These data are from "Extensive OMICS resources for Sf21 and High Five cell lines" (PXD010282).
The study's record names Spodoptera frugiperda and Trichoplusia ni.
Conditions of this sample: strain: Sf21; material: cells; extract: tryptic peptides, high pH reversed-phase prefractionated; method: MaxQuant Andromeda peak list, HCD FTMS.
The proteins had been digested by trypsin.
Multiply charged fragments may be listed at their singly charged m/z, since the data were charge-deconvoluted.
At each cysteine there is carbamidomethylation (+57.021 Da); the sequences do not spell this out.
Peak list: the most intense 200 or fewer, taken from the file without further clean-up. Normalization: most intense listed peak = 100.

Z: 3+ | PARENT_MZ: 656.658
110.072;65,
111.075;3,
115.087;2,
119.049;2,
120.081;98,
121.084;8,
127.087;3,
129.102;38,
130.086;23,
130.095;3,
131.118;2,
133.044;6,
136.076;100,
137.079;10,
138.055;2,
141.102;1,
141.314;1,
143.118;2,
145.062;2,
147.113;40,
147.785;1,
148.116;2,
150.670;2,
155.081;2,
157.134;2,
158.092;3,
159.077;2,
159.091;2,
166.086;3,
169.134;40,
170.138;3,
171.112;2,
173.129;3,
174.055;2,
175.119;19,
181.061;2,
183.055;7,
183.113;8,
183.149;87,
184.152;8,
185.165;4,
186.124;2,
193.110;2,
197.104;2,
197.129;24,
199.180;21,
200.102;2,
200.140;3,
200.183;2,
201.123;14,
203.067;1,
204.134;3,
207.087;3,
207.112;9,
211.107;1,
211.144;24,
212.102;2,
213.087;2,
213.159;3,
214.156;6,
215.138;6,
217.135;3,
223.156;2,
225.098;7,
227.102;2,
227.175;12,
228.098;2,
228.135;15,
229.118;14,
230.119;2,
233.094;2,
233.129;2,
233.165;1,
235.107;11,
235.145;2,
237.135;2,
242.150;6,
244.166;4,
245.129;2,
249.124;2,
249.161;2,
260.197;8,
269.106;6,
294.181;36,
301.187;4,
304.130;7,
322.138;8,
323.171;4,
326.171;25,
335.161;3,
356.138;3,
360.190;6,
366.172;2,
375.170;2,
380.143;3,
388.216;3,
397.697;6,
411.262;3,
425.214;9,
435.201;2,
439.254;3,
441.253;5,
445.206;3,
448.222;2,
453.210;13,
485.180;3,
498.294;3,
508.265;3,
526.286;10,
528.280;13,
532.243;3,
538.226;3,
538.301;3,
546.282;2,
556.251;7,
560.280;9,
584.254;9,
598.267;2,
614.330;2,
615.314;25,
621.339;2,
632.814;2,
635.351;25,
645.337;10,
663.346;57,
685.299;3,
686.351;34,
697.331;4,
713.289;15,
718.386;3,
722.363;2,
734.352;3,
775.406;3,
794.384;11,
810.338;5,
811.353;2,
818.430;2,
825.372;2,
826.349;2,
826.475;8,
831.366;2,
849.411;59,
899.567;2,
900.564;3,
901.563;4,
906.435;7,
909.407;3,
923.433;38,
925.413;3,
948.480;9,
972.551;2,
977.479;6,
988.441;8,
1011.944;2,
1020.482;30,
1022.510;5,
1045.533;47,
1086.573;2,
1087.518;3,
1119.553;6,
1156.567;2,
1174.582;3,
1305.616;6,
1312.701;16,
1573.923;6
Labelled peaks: 147.113 y1; 294.181 y2; 441.253 y3; 528.280 y4; 615.314 y5; 686.351 y6; 849.411 y7; 425.214 y7++; 948.480 y8; 1045.533 y9; 1174.582 y10; 1305.616 y11; 211.144 b2; 326.171 b3; 439.254 b4; 526.286 b5; 663.346 b6; 794.384 b7; 397.697 b7++; 923.433 b8; 1020.482 b9; 1119.553 b10; 560.280 b10++; 129.102 y1-H2O; 130.086 y1-NH3; 335.161 y6-NH3++; 1156.567 y10-H2O; 645.337 b6-H2O; 323.171 b6-H2O++; 453.210 b8-H2O++; 632.814 b11-H2O++; 183.149 a2; 411.262 a4; 498.294 a5; 635.351 a6; 159.077 AS internal; 169.134 PV-CO internal; 173.129 LS-CO internal; 183.113 LS-H2O internal; 197.104 SH-CO internal; 197.129 PV internal; 201.123 LS internal; 207.087 SH-H2O internal; 207.112 YA-CO internal; 225.098 SH internal; 227.102 EP internal; 229.118 LD internal; 235.107 YA internal; 269.106 HM internal; 304.130 YAS-H2O internal; 322.138 YAS internal; 356.138 SHM internal; 360.190 PVY internal; 485.180 SHME internal; 110.072 imm H; 120.081 imm F; 136.076 imm Y; 111.075 imm H M+1; 121.084 imm F M+1; 137.079 imm Y M+1; 148.116 y1 M+1; 170.138 PV-CO internal M+1; 184.152 a2 M+1; 230.119 LD internal M+1
Rank 1: PLDLSHMEPVYASSFFK
Reliability: high
Modifications: none
Chemical formula: C92H134N20O26S
Theoretical neutral mass: 1966.9499 Da
Intensity explained: 76%
Bond coverage: 15 of 16
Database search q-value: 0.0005
Neutral mass: 1966.952 Da